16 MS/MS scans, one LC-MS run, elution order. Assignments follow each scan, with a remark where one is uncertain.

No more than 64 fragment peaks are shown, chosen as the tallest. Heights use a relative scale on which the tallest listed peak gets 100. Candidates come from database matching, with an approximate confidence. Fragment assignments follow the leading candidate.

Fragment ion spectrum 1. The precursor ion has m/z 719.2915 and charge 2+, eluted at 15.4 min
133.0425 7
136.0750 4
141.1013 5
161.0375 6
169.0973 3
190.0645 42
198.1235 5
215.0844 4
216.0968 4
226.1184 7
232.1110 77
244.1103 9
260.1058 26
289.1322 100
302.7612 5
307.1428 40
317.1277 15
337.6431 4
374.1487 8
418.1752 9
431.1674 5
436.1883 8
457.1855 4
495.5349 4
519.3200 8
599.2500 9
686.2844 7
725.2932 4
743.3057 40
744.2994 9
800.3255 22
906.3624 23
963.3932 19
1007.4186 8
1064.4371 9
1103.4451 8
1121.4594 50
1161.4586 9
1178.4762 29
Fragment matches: none
Possible peptides: unknown
Measured neutral mass: 1436.568 Da

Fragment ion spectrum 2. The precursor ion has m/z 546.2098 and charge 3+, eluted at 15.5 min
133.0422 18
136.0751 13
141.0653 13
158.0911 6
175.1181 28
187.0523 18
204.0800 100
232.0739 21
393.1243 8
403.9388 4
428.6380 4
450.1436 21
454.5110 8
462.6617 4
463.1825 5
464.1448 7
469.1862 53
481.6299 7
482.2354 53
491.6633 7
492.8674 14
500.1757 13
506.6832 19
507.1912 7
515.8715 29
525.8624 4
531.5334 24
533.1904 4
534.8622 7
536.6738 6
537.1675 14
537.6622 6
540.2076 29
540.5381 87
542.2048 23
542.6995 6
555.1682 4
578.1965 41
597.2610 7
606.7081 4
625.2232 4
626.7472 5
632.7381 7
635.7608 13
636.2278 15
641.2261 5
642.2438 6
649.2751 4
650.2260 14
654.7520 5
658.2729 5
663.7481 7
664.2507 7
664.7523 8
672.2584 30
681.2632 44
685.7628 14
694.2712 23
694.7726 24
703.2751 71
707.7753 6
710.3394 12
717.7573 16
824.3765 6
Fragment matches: none
Possible peptides: no peptide assigned
Measured neutral mass: 1635.608 Da

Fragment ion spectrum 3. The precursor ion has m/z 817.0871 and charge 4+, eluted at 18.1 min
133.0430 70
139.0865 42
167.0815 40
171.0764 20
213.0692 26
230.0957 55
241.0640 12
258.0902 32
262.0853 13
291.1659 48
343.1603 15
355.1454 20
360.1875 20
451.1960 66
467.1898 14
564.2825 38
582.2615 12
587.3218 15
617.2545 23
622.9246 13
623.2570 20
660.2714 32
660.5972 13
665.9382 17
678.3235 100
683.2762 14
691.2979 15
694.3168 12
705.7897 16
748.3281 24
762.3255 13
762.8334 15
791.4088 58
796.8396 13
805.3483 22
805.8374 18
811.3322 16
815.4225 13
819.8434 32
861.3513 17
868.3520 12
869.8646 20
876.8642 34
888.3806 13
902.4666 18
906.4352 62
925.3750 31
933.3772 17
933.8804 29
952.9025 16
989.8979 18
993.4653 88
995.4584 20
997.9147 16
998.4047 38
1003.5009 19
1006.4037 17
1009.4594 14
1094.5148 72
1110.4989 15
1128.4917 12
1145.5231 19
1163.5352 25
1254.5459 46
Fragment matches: none
Possible peptides: unknown
Measured neutral mass: 3264.319 Da

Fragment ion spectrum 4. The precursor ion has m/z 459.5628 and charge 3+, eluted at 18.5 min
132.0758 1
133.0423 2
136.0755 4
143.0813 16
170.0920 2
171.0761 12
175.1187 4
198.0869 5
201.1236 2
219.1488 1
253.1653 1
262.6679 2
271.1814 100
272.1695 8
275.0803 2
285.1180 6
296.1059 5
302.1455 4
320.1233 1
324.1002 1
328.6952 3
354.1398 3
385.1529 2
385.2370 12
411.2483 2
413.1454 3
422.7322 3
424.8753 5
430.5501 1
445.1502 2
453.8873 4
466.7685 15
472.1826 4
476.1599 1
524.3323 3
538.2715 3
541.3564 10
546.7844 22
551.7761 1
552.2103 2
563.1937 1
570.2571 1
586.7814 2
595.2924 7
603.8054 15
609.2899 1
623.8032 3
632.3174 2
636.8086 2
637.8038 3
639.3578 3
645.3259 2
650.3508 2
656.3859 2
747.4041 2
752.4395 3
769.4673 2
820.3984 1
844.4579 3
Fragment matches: 175.12 is y1; 272.17 is y2; 541.36 is y4; 271.18 is y4^2; 656.39 is y5; 328.70 is y5^2; 769.47 is y6; 385.24 is y6^2; 466.77 is y7^2; 546.78 is y8^2; 603.81 is y9^2; 632.32 is y10^2; 171.08 is b2; 285.12 is b3; 445.15 is b4; 411.25 is y3-17; 524.33 is y4-17; 262.67 is y4-17^2; 639.36 is y5-17; 752.44 is y6-17; 538.27 is y8-17^2; 595.29 is y9-17^2; 623.80 is y10-17^2; 143.08 is a2; 453.89 is prec-17^3; 275.08 is internal-NC[Carbamidomethyl]; 296.11 is internal-C[Carbamidomethyl]Y-28; 324.10 is internal-C[Carbamidomethyl]Y; 552.21 is internal-C[Carbamidomethyl]YLD; 133.04 is imm(C(cam)); 136.08 is imm(Y)
Possible peptides:
1. [Delta:H(2)C(2)]-SGNC[Carbamidomethyl]YLDIRPR, very likely, 85%
Cleavages seen: 9 of 10
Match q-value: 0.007
Organism: Homo sapiens
Measured neutral mass: 1375.667 Da

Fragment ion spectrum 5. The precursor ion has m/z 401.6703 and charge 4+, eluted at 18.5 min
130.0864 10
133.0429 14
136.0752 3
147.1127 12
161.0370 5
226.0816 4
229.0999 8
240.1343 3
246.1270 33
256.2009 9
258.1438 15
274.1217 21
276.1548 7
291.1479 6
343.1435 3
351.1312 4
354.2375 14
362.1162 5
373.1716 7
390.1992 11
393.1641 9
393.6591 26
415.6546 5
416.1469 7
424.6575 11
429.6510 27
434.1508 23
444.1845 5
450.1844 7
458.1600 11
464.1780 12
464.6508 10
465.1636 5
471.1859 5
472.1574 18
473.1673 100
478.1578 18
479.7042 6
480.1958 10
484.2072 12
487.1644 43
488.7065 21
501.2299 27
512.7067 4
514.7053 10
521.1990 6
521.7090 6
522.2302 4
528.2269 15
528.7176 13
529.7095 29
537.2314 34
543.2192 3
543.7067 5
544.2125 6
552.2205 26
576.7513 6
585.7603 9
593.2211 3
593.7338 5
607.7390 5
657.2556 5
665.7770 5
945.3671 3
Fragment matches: none
Possible peptides: unknown
Measured neutral mass: 1602.652 Da

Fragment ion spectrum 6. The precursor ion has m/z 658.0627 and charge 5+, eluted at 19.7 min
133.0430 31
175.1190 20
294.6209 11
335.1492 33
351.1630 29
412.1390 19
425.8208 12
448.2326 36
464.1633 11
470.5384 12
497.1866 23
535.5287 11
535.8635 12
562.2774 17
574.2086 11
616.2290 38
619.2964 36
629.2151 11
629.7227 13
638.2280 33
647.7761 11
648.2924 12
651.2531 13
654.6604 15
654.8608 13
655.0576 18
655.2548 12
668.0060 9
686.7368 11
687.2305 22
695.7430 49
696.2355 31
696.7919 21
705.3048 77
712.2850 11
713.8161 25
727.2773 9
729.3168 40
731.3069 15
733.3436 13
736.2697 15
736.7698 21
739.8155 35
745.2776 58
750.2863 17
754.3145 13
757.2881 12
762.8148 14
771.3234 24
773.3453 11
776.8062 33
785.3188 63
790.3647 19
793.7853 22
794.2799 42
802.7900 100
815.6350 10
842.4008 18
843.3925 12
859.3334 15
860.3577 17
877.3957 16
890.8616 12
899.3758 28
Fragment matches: 175.12 is y1; 335.15 is y2; 448.23 is y3; 562.28 is y4; 619.30 is y5; 733.34 is y6; 790.36 is y7; 877.40 is y8; 638.23 is y11^2; 695.74 is y12^2; 745.28 is y13^2; 802.79 is y14^2; 859.33 is y15^2; 815.64 is y21^3; 412.14 is b3; 616.23 is b5; 729.32 is b6; 842.40 is b7; 705.30 is b12^2; 470.54 is b12^3; 785.32 is b13^2; 899.38 is b15^2; 629.72 is y11-17^2; 686.74 is y12-18^2; 687.23 is y12-17^2; 736.27 is y13-18^2; 736.77 is y13-17^2; 793.79 is y14-18^2; 794.28 is y14-17^2; 712.29 is b6-17; 696.79 is b12-17^2; 776.81 is b13-17^2; 890.86 is b15-17^2; 133.04 is a1; 654.66 is prec-17^5; 654.86 is prec-17^5 isotope; 655.06 is prec-17^5 2nd isotope; 655.25 is prec-17^5 3rd isotope
Possible peptides:
1. C[Carbamidomethyl]NHGFILSHNNDC[Carbamidomethyl]IDVDEC[Carbamidomethyl]ASGNGNLC[Carbamidomethyl]R with a calcium ion in place of two protons (+37.947 Da) (unlocalised), very likely, 90%
Organism: Homo sapiens
Measured neutral mass: 3285.277 Da

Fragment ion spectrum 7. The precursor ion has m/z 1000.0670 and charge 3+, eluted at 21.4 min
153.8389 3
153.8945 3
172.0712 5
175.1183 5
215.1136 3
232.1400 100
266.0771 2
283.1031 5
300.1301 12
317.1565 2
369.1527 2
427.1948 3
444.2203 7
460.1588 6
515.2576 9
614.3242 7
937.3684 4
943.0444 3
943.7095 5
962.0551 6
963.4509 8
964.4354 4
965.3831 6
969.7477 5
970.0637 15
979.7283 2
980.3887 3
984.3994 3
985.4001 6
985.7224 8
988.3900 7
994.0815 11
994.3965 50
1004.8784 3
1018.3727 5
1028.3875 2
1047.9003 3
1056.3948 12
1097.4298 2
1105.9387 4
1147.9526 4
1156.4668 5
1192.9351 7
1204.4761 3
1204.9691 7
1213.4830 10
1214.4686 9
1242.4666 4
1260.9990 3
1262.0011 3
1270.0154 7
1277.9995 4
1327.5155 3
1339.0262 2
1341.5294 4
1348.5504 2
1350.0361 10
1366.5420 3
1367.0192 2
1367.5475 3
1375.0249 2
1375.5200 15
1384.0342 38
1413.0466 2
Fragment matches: none
Possible peptides: none found
Measured neutral mass: 2997.179 Da

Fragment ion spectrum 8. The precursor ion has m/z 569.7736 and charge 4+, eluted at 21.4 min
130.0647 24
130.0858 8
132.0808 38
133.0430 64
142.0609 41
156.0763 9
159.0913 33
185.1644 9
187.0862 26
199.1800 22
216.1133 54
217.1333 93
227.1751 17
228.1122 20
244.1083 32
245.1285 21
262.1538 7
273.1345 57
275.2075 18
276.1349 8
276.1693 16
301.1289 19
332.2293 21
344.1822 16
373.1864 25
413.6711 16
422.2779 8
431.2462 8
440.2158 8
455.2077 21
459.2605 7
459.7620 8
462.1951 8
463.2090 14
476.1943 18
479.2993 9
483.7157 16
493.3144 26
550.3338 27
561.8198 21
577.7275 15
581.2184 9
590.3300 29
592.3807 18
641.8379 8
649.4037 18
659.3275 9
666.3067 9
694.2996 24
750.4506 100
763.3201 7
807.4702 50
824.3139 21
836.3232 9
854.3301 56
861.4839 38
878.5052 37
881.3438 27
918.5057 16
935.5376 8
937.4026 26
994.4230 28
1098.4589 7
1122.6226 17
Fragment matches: 275.21 is y2; 422.28 is y3; 493.31 is y4; 592.38 is y5; 750.45 is y7; 878.51 is y8; 1122.62 is y10; 561.82 is y10^2; 641.84 is y11^2; 659.33 is y16^3; 244.11 is b2; 301.13 is b3; 881.34 is b7; 994.42 is b8; 577.73 is b9^2; 130.09 is y1-17; 861.48 is y8-17; 431.25 is y8-17^2; 216.11 is a2; 273.13 is a3; 373.19 is internal-PFQ; 581.22 is internal-PH[Carbamidomethyl]C[Carbamidomethyl]E; 694.30 is internal-PH[Carbamidomethyl]C[Carbamidomethyl]EI; 854.33 is internal-PH[Carbamidomethyl]C[Carbamidomethyl]EIC[Carbamidomethyl]; 133.04 is imm(C(cam)); 159.09 is imm(W)
Possible peptides:
1. GWGPH[Carbamidomethyl]C[Carbamidomethyl]EIC[Carbamidomethyl]PFQGTVAFKK, toss-up, 45%
2. [Carbamidomethyl]-GWGPHC[Carbamidomethyl]EIC[Carbamidomethyl]PFQGTVAFKK, long shot, 15%
3. GWGPHC[Carbamidomethyl]E[Carbamidomethyl]IC[Carbamidomethyl]PFQGTVAFKK, long shot, 5%
Same sequence; the site is what is uncertain.
Measured neutral mass: 2275.065 Da

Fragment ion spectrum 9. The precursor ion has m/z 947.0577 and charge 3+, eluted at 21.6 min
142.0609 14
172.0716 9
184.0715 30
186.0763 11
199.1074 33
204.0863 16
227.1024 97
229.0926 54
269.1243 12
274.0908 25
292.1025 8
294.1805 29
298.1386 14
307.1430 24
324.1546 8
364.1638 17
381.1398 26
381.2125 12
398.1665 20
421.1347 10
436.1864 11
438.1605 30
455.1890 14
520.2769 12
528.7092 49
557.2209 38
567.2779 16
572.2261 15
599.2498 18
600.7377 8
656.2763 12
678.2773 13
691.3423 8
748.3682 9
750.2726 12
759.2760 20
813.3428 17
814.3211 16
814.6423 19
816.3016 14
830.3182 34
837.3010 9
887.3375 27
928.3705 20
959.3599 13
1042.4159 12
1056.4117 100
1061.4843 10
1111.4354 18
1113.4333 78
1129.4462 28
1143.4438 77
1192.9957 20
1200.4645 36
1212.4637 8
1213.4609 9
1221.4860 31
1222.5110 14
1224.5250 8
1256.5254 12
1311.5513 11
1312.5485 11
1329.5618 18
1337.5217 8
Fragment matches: 307.14 is y2; 436.19 is y3; 599.25 is y4; 759.28 is y5; 830.32 is y6; 959.36 is y7; 1056.41 is y8; 528.71 is y8^2; 1143.44 is y9; 572.23 is y9^2; 1256.53 is y10; 1193.00 is y21^2; 229.09 is b2; 455.19 is b4; 748.37 is b7; 438.16 is b4-17; 294.18 is internal-PPV; 298.14 is internal-PEA; 324.15 is internal-PEP; 381.21 is internal-PPVS; 520.28 is internal-PEPPV; 567.28 is internal-PPVSGE; 750.27 is internal-PEAC[Carbamidomethyl]YE
Possible peptides:
1. [Carbamidomethyl]-GNPEPPVSGEMDDNSLSPEAC[Carbamidomethyl]YEC[Carbamidomethyl]K, long shot, 20%
2. GNPEPPVSGEM[Carbamidomethyl]DDNSLSPEAC[Carbamidomethyl]YEC[Carbamidomethyl]K, long shot, 15%
3. GNPEPPVSGE[Carbamidomethyl]MDDNSLSPEAC[Carbamidomethyl]YEC[Carbamidomethyl]K, long shot, 5%
4. GNPEPPVSGEMDD[Carbamidomethyl]NSLSPEAC[Carbamidomethyl]YEC[Carbamidomethyl]K, long shot, 5%
Same sequence; the site is what is uncertain.
Measured neutral mass: 2838.151 Da

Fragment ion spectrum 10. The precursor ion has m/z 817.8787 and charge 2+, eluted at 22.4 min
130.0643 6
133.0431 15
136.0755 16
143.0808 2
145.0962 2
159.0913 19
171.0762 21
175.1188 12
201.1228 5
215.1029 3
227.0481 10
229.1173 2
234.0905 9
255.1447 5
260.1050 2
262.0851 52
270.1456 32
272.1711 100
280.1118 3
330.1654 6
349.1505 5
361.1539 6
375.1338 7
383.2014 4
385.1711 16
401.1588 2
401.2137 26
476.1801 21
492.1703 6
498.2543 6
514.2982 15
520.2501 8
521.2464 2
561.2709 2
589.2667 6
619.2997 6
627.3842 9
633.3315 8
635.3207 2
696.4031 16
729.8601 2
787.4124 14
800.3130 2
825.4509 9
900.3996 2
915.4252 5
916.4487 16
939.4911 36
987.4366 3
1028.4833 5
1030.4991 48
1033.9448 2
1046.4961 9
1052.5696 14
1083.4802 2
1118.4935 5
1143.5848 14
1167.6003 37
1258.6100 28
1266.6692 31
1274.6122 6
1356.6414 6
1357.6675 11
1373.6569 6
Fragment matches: none
Possible peptides: no reliable match
Measured neutral mass: 1633.743 Da

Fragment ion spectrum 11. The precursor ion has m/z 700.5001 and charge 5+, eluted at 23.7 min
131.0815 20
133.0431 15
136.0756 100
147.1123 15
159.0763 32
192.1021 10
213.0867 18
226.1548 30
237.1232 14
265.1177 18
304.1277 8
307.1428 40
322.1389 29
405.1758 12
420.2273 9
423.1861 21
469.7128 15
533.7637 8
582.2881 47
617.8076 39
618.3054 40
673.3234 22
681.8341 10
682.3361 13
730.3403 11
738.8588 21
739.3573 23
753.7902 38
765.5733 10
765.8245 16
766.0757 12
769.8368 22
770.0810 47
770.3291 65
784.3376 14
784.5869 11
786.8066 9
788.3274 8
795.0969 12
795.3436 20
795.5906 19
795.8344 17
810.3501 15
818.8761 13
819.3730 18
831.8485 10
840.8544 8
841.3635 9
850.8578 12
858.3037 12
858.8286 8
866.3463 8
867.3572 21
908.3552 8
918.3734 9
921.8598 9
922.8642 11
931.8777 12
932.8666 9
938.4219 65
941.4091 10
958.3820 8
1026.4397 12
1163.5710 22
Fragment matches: 147.11 is y1; 307.14 is y2; 420.23 is y3; 841.36 is y6; 938.42 is y7; 469.71 is y7^2; 533.76 is y8^2; 1163.57 is y9; 582.29 is y9^2; 617.81 is y10^2; 681.83 is y11^2; 738.86 is y12^2; 818.88 is y13^2; 159.08 is b2; 322.14 is b3; 423.19 is b4; 673.32 is y11-17^2; 810.35 is y13-17^2; 304.13 is b3-18; 405.18 is b4-18; 730.34 is b7-18; 131.08 is a2; 213.09 is internal-PD; 226.15 is internal-PK; 237.12 is internal-YT-28; 265.12 is internal-YT; 133.04 is imm(C(cam)); 136.08 is imm(Y); 618.31 is y10^2 isotope; 682.34 is y11^2 isotope; 739.36 is y12^2 isotope; 819.37 is y13^2 isotope
Possible peptides:
1. TGYTPDITGTSC[Carbamidomethyl]VDLNEC[Carbamidomethyl]NQAPKPC[Carbamidomethyl]NFIC[Carbamidomethyl]K and a calcium ion in place of two protons (+37.947 Da), position not fixed by the fragments, toss-up, 40%
Measured neutral mass: 3497.464 Da

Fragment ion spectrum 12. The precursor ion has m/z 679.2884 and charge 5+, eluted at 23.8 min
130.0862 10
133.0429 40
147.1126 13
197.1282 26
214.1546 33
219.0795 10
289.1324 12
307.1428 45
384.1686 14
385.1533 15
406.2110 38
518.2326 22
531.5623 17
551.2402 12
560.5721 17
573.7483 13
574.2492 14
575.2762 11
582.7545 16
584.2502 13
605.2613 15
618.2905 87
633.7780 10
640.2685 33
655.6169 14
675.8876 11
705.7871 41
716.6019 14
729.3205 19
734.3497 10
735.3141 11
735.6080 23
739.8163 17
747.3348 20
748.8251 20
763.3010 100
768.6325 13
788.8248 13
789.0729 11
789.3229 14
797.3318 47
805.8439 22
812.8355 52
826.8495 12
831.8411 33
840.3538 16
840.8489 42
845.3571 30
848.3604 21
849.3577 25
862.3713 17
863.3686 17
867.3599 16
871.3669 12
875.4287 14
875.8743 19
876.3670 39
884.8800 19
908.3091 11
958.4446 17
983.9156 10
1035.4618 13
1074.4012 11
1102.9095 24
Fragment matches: 147.11 is y1; 307.14 is y2; 406.21 is y3; 618.29 is y5; 747.33 is y6; 875.43 is y7; 1035.46 is y8; 518.23 is y8^2; 582.75 is y9^2; 640.27 is y10^2; 705.79 is y11^2; 763.30 is y12^2; 812.84 is y13^2; 848.36 is y14^2; 1074.40 is y18^2; 716.60 is y18^3; 1102.91 is y19^2; 735.61 is y19^3; 768.63 is y20^3; 863.37 is b8; 130.09 is y1-17; 289.13 is y2-18; 729.32 is y6-18; 573.75 is y9-18^2; 384.17 is b3-18; 385.15 is b3-17; 789.32 is b7-17; 845.36 is b8-18; 958.44 is b9-18; 214.15 is a2; 675.89 is prec-17^5; 133.04 is imm(C(cam)); 574.25 is y9-18^2 isotope
Possible peptides:
1. QIC[Carbamidomethyl]PYGSGIIVGPDDSAVDMDEC[Carbamidomethyl]KEPDVC[Carbamidomethyl]K plus a calcium ion in place of two protons (+37.947 Da), site not determined, very likely, 90%
Organism: Homo sapiens
Measured neutral mass: 3391.406 Da

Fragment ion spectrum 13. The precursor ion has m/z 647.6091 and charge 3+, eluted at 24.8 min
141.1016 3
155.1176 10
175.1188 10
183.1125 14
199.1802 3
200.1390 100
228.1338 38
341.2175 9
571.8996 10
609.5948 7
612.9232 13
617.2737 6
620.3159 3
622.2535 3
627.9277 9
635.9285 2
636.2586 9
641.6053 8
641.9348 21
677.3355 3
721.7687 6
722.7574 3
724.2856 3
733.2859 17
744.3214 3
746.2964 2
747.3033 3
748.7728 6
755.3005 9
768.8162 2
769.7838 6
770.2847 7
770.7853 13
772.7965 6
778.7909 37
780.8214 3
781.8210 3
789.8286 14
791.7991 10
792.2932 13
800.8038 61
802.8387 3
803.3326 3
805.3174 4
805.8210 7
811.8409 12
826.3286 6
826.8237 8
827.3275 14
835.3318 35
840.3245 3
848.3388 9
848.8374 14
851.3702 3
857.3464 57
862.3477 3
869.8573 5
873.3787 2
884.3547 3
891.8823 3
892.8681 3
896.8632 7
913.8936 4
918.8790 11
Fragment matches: 792.29 is y14^2; 848.84 is y15^2; 862.35 is b15^2; 200.14 is y2-18; 840.32 is y15-17^2; 641.61 is prec-18^3; 641.93 is prec-17^3
Possible peptides:
1. IMLFTNEDNPHGNDSAK with a calcium ion in place of two protons (+37.947 Da) (unlocalised), long shot, 30%
Measured neutral mass: 1939.805 Da

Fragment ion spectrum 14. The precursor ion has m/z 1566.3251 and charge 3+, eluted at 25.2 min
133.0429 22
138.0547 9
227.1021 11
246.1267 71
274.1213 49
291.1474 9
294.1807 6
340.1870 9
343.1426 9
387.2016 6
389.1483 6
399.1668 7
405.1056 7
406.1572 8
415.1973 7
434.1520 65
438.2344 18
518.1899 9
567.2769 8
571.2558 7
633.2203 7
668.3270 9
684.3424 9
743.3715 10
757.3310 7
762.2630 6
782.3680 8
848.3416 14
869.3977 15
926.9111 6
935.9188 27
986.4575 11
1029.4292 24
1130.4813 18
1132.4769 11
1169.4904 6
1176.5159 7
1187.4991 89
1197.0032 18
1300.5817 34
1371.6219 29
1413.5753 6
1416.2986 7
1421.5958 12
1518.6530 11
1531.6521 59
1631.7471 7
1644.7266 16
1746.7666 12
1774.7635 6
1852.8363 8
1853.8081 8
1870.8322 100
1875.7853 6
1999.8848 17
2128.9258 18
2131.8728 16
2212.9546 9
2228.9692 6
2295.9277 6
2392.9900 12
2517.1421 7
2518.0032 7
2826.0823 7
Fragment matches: 294.18 is y2; 438.23 is y4; 567.28 is y5; 668.33 is y6; 782.37 is y7; 869.40 is y8; 1029.43 is y9; 1130.48 is y10; 1187.50 is y11; 1300.58 is y12; 1371.62 is y13; 1531.65 is y14; 1644.73 is y15; 1870.83 is y17; 935.92 is y17^2; 1999.88 is y18; 2128.93 is y19; 274.12 is b2; 434.15 is b3; 848.34 is b7; 1176.52 is b10; 1413.58 is b23^2; 1169.49 is y11-18; 757.33 is y14-18^2; 1853.81 is y17-17; 926.91 is y17-18^2; 1421.60 is y25-18^2; 133.04 is a1; 246.13 is a2; 406.16 is a3; 227.10 is internal-EP; 340.19 is internal-PEI; 389.15 is internal-EC[Carbamidomethyl]V; 405.11 is internal-C[Carbamidomethyl]ED; 415.20 is internal-PPGY; 518.19 is internal-C[Carbamidomethyl]EDI; 571.26 is internal-PEIC[Carbamidomethyl]A; 684.34 is internal-PEIC[Carbamidomethyl]AL
Possible peptides:
1. C[Carbamidomethyl]IC[Carbamidomethyl]PPGYSLQNEKC[Carbamidomethyl]EDIDEC[Carbamidomethyl]VEEPEIC[Carbamidomethyl]ALGTC[Carbamidomethyl]SNTEGSFK isolated at M+1, near certain, 98%
Cleavages seen: 20 of 39
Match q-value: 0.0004
Organism: Homo sapiens
Measured neutral mass: 4695.953 Da (M+1 peak)

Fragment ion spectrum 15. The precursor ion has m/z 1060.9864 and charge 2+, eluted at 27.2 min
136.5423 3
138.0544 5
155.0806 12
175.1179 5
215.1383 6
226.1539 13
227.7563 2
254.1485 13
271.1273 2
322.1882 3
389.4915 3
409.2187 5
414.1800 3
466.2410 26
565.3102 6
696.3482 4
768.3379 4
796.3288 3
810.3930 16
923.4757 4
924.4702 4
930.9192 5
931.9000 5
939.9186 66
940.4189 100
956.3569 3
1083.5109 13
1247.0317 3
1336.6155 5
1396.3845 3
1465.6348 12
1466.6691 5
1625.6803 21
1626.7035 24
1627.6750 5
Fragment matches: 175.12 is y1; 322.19 is y2; 409.22 is y3; 466.24 is y4; 565.31 is y5; 696.35 is y6; 810.39 is y7; 923.48 is y8; 1083.51 is y9; 1336.62 is y12; 1625.68 is y14; 939.92 is y17^2; 930.92 is y17-18^2; 215.14 is a2; 155.08 is internal-PG; 254.15 is internal-PGV; 414.18 is internal-PGVC[Carbamidomethyl]; 940.42 is y17^2 isotope
Possible peptides:
1. EIPGVC[Carbamidomethyl]EN[Ammonia-loss]GVC[Carbamidomethyl]INMVGSFR, likely, 70%
Measured neutral mass: 2119.958 Da

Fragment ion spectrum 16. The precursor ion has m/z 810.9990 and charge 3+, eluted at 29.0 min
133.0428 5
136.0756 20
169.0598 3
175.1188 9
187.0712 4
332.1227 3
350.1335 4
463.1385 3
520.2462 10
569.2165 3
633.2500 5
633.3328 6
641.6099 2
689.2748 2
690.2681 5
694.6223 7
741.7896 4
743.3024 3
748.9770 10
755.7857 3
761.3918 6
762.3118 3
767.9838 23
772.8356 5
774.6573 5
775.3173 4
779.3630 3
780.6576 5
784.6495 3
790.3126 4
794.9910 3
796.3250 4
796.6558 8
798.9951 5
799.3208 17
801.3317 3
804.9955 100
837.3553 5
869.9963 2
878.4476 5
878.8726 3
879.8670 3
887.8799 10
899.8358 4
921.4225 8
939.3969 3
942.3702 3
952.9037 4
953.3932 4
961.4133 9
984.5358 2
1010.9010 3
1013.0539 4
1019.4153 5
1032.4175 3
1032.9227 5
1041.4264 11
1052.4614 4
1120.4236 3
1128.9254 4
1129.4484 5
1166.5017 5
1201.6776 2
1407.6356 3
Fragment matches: 175.12 is y1; 520.25 is y5; 633.33 is y6; 761.39 is y7; 921.42 is y8; 1052.46 is y9; 1166.50 is y10; 1407.64 is y12; 837.36 is y14^2; 887.88 is y15^2; 961.41 is y16^2; 1041.43 is y17^2; 694.62 is y17^3; 748.98 is y18^3; 767.98 is y19^3; 187.07 is b2; 350.13 is b3; 878.87 is y15-18^2; 952.90 is y16-17^2; 1032.42 is y17-18^2; 1032.92 is y17-17^2; 169.06 is b2-18; 332.12 is b3-18; 805.00 is prec-18^3; 133.04 is imm(C(cam)); 136.08 is imm(Y)
Possible peptides:
1. EGYC[Carbamidomethyl]FTEVLQNMC[Carbamidomethyl]QIGSSNR and a calcium ion in place of two protons (+37.947 Da), position not fixed by the fragments, very likely, 90%
Organism: Homo sapiens
Measured neutral mass: 2429.975 Da

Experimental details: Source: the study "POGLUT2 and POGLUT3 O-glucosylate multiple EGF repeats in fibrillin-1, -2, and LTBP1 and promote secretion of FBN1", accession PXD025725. Sampled organism(s): Homo sapiens. Experimental condition: strain: HEK293T; material: recombinant protein purified from conditioned medium; genotype: POGLUT2 and POGLUT3 double knockout; protein: FBN1 C-terminal fragment. Proteolytic enzyme: trypsin. Acquisition: HCD on Q Exactive.